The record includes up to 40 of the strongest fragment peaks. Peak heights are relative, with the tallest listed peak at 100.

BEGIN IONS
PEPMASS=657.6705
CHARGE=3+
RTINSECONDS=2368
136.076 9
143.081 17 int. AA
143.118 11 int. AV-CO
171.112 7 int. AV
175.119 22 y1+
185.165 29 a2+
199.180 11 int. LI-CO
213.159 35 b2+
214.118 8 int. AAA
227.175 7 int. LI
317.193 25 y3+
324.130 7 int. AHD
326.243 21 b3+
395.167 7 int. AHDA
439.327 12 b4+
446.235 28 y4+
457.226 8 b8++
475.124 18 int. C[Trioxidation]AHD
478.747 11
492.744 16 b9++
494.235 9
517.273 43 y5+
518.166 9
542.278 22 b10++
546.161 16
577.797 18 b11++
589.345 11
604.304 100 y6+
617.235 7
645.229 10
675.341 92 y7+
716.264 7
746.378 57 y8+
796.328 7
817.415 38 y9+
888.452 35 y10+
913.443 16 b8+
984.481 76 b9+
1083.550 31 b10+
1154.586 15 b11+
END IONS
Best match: VLILC[Trioxidation]AHDAVAAAASAEAAR
ID confidence: good
Chemical formula: C82H139N25O29S | Mass error: +0.3 ppm | Explained intensity: 90% | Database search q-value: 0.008 | Source protein: Periplasmic sugar-binding protein (rbsB, B5Y8T2) | Residues: 91-110 | Precursor neutral mass: 1969.990 Da | Order taken from the database: V1-L2, C5-D8

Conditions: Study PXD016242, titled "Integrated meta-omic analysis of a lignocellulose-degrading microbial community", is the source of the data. Experimental condition: organism: SEM1b microbial consortium (Ruminiclostridium thermocellum, Coprothermobacter proteolyticus, Methanothermobacter thermautotrophicus and others); material: cells from culture; medium: spruce cellulose medium; time: 13 h. Proteolysis: trypsin. Peptides were fragmented with HCD and the spectra were recorded on Q Exactive.